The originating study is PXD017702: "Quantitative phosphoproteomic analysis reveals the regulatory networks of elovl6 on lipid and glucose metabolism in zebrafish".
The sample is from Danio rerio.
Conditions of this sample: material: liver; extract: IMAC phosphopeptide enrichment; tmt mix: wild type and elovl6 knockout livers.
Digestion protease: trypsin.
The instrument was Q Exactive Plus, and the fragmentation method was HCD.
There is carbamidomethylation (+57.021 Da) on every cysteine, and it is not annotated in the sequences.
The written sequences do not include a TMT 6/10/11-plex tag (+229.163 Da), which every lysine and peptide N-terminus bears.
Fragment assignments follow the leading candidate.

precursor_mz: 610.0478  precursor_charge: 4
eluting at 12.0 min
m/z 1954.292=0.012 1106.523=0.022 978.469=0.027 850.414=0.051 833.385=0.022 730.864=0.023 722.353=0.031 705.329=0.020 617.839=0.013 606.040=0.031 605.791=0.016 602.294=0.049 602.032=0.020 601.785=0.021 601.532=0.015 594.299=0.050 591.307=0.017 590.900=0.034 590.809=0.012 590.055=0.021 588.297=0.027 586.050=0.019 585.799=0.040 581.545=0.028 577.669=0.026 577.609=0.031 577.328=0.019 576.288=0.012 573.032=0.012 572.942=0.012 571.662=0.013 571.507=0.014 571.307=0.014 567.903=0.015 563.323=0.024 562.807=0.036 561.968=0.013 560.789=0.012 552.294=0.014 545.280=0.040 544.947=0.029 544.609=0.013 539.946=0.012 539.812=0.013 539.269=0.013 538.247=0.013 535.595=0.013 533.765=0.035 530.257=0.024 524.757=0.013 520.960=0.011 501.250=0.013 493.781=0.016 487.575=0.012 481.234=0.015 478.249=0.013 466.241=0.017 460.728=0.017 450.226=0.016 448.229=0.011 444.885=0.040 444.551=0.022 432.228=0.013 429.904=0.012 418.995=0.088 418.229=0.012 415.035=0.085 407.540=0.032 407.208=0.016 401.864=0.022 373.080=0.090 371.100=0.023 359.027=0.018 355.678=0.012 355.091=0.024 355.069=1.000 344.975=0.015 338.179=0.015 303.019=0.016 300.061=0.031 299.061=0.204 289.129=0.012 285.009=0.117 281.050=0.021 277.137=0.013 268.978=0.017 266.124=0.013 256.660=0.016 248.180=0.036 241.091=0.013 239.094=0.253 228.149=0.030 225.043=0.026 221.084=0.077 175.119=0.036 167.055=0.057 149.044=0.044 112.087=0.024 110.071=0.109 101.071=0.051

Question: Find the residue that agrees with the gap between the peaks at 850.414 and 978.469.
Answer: The spacing of 128.055 matches glutamine (Q), whose residue mass is 128.059.

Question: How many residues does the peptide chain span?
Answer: Its length is 17 residues.

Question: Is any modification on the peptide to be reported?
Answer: Yes, the peptide carries phosphorylation on S2.

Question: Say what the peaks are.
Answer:
110.071	immonium H
101.071	immonium Q
850.414	y6
594.299	y4
602.294	b8++
175.119	y1
533.765	b7++
606.040	prec-NH3++++ iso1
722.353	y5
228.149	b2-H3PO4++
978.469	y7
112.087	immonium R-NH3
401.864	b8+++
1106.523	y8
833.385	y6-NH3
444.551	b9+++
705.329	y5-NH3
460.728	b6-H2O++
466.241	y3
605.791	prec-NH3++++
256.660	b3-H3PO4++
481.234	y7-NH3++
338.179	y2
524.757	b7-H2O++
277.137	b2++
576.288	y4-H2O
448.229	y3-H2O

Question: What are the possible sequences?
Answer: RS[+79.9663]GQSLQHQQQQQQQYR, 95%